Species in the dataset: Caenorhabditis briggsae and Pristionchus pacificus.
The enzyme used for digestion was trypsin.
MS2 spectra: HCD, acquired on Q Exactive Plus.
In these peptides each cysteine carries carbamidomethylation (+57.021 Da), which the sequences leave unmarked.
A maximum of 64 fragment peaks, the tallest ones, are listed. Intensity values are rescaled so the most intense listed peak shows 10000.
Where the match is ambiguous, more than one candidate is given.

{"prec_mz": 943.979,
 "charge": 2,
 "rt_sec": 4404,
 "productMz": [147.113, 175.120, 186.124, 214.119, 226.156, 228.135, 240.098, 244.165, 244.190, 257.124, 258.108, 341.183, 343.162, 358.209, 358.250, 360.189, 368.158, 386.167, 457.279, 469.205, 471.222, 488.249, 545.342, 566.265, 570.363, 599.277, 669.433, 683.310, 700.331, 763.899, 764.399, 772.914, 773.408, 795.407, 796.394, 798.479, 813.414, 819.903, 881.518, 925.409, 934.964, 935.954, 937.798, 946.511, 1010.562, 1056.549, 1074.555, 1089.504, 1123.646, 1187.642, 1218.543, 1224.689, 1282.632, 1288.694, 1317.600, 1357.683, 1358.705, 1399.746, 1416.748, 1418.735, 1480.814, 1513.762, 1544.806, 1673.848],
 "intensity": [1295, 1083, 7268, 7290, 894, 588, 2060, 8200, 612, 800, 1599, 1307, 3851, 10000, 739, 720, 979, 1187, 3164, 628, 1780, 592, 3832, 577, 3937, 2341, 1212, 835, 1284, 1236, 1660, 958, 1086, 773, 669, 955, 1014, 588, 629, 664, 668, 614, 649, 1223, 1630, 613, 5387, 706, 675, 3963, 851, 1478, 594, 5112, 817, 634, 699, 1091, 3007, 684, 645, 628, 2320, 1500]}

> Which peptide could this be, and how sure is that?
* NVEQQTLEM(+15.99)EVIVNPK - 99%

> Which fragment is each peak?
147.11 (y1), 186.12 (a2), 214.12 (b2), 226.16 (y2-18), 240.10 (internal EQ-18), 244.17 (y2), 257.12 (internal QQ), 258.11 (internal EQ), 341.18 (y3-17), 343.16 (b3), 358.21 (y3), 368.16 (internal EQQ-18), 386.17 (internal EQQ), 457.28 (y4), 471.22 (b4), 570.36 (y5), 599.28 (b5), 669.43 (y6), 683.31 (b6-17), 700.33 (b6), 763.90 (y13-18^2+), 764.40 (y13-17^2+), 772.91 (y13^2+), 795.41 (b7-18), 796.39 (b7-17), 798.48 (y7), 813.41 (b7), 881.52 (y8-64), 1010.56 (y9-64), 1056.55 (y9-18), 1074.56 (y9), 1089.50 (b9), 1123.65 (y10-64), 1187.64 (y10), 1218.54 (b10), 1224.69 (y11-64), 1288.69 (y11), 1317.60 (b11), 1416.75 (y12), 1480.81 (y13-64), 1544.81 (y13), 1673.85 (y14)

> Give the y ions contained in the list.
y1, y2, y3, y4, y5, y6, y7, y9, y10, y11, y12, y13 and y14.

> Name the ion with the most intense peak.
Peak at m/z 358.209, assigned y3: the last 3 residues (NPK), charge 1+.

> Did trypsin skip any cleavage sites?
No site was missed.

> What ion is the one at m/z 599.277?
Ion b5 is the peak at m/z 599.277: the first 5 residues (NVEQQ), charge 1+.